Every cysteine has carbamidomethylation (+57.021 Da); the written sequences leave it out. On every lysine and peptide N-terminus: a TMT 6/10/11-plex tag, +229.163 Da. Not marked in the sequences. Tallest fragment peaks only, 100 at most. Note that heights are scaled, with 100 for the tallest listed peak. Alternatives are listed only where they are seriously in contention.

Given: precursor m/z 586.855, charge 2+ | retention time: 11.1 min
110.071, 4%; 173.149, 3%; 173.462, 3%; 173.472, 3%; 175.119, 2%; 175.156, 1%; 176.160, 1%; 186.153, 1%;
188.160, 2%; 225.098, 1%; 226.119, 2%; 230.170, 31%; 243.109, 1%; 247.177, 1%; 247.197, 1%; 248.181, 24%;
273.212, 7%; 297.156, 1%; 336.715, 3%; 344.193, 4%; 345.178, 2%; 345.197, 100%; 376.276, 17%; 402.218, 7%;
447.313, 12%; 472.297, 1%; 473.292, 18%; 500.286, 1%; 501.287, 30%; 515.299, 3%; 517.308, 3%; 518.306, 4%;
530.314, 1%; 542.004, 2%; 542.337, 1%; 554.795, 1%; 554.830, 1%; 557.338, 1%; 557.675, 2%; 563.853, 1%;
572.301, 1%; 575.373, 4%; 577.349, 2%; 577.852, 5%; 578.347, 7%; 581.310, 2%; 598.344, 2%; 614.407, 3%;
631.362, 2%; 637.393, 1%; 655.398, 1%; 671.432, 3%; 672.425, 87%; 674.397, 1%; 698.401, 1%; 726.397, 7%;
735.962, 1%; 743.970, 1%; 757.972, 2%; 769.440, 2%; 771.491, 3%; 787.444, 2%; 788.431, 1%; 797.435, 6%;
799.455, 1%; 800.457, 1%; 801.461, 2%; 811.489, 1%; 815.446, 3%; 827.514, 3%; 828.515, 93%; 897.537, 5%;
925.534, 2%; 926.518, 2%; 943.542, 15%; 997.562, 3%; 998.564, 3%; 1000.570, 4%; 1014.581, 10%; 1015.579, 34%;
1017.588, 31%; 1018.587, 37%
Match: N(deam)GVPQAK (0.99)
Elemental formula: C46[13C]8H91N11[15N]2O15
Monoisotopic mass: 1171.6967 Da
Matched intensity: 63%
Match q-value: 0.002
Protein: Isocitrate lyase (CTHT_0010800, G0S0P9)
Position in protein: 345-351
Precursor neutral mass: 1171.695 Da
Residues whose order the peaks leave open: none
Ion assignments: int. PQ (226.119); intact tag (230.170); int. PQA (297.156); y_4++ (336.715); b_1 (345.197); y_1 (376.276); b_2 (402.218); y_2 (447.313); a_3 (473.292); b_3 (501.287); y_3 (575.373); parent-H2O++ (577.852); parent-NH3++ (578.347); b_4-NH3 (581.310); b_4 (598.344); y_4-NH3 (655.398); y_4 (672.425); a_5 (698.401); b_5 (726.397); a_6 (769.440); y_5 (771.491); b_6 (797.435); y_6-NH3 (811.489); y_6 (828.515)

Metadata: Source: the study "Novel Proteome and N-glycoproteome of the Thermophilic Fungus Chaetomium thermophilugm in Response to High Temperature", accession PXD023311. The origin of the sample is Thermochaetoides thermophila. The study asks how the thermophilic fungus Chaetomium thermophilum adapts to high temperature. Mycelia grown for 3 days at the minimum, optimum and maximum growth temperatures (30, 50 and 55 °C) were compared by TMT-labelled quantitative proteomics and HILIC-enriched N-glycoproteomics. Sample details: strain: CGMCC 3.17990; material: mycelium; medium: CCM medium; time: 3 days growth; temperature: 30, 50 and 55 °C mixed in one TMT set; fraction: 15. The digesting enzyme was trypsin. Spectra were recorded on Q Exactive Plus using HCD fragmentation.